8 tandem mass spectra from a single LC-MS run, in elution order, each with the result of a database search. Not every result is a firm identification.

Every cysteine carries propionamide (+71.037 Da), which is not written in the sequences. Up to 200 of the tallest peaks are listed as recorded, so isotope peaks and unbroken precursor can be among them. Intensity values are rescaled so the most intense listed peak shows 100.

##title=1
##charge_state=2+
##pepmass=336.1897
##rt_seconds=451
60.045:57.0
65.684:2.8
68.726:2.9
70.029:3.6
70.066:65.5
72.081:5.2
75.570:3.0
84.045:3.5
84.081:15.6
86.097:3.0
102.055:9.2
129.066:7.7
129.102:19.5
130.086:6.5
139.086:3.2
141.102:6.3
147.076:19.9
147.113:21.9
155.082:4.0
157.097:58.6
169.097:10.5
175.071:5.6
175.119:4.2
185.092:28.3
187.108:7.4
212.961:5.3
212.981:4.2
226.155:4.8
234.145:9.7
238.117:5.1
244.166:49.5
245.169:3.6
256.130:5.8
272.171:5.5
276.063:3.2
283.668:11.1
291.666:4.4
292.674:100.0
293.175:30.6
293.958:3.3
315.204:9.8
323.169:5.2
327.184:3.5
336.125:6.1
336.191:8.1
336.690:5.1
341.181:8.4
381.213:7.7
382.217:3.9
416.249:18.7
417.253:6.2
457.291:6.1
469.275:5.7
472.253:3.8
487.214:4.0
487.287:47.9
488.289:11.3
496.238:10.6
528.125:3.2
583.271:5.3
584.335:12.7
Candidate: SPATAPK, high
Modified residues: none; Precursor mass error: -0.2 ppm; Cleavages seen: 6 of 6; Measured neutral mass: 670.365 Da
Matched peaks:
60.045 → a(1)
70.066 → immonium P
84.081 → immonium K-NH3
129.102 → y(1)-H2O
130.086 → y(1)-NH3
141.102 → PA-CO internal
147.113 → y(1)
157.097 → a(2)
169.097 → PA internal
185.092 → b(2)
226.155 → y(2)-H2O
238.117 → b(3)-H2O
244.166 → y(2)
245.169 → y(2) iso1
256.130 → b(3)
283.668 → y(6)-H2O^2
292.674 → y(6)^2
293.175 → y(6)^2 iso1
315.204 → y(3)
327.184 → precursor-H2O^2
336.191 → precursor^2
336.690 → precursor^2 iso1
341.181 → PATA internal
416.249 → y(4)
417.253 → y(4) iso1
469.275 → y(5)-H2O
487.287 → y(5)
488.289 → y(5) iso1
584.335 → y(6)

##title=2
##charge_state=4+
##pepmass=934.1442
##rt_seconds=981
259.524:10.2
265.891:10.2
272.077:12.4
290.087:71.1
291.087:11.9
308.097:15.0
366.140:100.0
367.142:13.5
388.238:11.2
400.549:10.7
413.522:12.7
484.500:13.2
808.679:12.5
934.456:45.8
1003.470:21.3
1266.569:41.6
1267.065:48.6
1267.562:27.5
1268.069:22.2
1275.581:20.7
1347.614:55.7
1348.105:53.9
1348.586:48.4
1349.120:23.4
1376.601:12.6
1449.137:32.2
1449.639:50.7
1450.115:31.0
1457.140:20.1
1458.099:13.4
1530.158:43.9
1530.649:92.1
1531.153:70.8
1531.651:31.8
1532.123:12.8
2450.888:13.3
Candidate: no confident match
Measured neutral mass: 3732.548 Da

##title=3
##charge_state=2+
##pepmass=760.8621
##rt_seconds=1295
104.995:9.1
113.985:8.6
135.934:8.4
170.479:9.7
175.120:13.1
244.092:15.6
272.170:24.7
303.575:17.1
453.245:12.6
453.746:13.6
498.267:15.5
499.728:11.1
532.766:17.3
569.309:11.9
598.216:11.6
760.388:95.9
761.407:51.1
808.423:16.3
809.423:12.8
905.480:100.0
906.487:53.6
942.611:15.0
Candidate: GAGGENEPPAAAPEPR selected as M+1, high
Modified residues: none; Cleavages seen: 6 of 15; Measured neutral mass: 1519.710 Da (M+1 peak)
Matched peaks:
175.120 → y(1)
244.092 → EN internal
272.170 → y(2)
453.245 → y(9)^2
453.746 → y(9)^2 iso1
498.267 → y(4)
569.309 → y(5)
598.216 → b(7)-NH3
808.423 → y(8)
809.423 → y(8) iso1
905.480 → y(9)
906.487 → y(9) iso1

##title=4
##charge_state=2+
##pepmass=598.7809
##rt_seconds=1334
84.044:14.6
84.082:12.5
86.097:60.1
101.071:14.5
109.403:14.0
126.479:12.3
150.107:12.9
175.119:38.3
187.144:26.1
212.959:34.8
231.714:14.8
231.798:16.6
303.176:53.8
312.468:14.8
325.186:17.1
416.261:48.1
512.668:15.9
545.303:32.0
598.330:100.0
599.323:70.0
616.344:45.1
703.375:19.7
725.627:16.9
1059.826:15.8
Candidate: no reliable match
Measured neutral mass: 1195.547 Da

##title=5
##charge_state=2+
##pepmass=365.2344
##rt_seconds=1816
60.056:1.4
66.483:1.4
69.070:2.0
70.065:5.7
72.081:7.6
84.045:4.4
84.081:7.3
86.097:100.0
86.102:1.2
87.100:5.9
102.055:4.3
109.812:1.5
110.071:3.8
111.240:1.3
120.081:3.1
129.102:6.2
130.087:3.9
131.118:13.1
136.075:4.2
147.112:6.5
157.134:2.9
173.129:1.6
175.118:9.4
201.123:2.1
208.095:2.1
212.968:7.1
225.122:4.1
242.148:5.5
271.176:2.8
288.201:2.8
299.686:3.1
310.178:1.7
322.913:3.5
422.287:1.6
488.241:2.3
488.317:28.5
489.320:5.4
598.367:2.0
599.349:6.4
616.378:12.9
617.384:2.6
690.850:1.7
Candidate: unknown
Measured neutral mass: 728.454 Da

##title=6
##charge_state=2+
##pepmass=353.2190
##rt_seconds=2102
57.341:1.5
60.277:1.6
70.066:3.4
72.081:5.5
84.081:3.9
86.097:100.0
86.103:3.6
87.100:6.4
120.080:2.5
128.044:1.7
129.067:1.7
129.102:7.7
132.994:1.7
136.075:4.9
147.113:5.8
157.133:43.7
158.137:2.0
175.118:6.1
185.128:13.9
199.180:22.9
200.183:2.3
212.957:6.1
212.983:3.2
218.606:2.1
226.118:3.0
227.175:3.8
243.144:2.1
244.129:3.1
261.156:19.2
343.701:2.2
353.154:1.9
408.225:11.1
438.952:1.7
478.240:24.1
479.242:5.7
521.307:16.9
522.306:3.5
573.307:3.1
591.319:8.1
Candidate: unassigned
Measured neutral mass: 704.423 Da

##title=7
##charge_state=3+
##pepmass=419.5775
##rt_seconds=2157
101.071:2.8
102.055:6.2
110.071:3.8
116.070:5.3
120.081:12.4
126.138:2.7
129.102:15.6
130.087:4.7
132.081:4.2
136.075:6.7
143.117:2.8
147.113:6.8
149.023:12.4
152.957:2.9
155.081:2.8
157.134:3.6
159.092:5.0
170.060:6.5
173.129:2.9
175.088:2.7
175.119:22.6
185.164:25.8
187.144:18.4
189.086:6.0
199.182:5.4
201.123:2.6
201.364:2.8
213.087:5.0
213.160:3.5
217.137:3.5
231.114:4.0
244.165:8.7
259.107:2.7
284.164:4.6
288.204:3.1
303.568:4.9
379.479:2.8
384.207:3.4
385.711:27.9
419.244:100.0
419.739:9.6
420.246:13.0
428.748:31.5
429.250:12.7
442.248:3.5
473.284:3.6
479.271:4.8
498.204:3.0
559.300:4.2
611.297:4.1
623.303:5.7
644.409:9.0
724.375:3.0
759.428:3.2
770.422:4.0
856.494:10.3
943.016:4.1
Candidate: VLSTPDLEVRK, high
Modified residues: none; Precursor mass error: -2.3 ppm; Cleavages seen: 6 of 10; Species: Bos taurus; Measured neutral mass: 1255.711 Da
Matched peaks:
102.055 → immonium E
129.102 → y(1)-H2O
130.087 → y(1)-NH3
147.113 → y(1)
185.164 → a(2)
213.160 → b(2)
428.748 → y(7)^2
429.250 → y(7)^2 iso1
479.271 → y(8)^2
644.409 → y(5)
759.428 → y(6)
856.494 → y(7)

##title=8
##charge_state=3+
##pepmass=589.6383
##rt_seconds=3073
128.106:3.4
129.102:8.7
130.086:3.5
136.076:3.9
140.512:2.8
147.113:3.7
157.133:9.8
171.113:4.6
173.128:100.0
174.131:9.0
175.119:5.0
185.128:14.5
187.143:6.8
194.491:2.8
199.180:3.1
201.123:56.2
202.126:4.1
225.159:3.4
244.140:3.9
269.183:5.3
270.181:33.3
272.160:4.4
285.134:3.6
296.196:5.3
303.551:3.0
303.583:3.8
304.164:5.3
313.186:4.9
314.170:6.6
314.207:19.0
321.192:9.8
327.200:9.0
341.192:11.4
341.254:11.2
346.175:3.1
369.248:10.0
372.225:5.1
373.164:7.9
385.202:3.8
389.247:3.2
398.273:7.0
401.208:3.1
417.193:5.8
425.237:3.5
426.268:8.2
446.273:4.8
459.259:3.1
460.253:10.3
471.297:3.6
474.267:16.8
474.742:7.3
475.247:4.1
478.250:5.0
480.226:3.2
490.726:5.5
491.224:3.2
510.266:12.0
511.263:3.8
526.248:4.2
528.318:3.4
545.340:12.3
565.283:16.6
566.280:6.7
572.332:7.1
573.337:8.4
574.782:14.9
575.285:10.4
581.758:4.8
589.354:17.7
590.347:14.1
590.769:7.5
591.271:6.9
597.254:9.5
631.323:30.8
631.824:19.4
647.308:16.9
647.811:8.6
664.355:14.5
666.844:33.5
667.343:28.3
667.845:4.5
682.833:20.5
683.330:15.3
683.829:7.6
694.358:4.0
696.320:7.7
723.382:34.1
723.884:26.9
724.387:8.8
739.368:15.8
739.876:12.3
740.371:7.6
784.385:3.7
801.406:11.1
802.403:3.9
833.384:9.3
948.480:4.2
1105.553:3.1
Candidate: none found
Measured neutral mass: 1765.893 Da

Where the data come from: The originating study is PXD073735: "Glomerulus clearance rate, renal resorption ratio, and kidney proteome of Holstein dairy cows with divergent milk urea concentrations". The sample under study is from Bos taurus. Sample details: strain: German Holstein; material: kidney cortex and medulla; medium: total mixed ration, 15% crude protein. Digestion enzyme: trypsin. Source instrument: Q Exactive HF.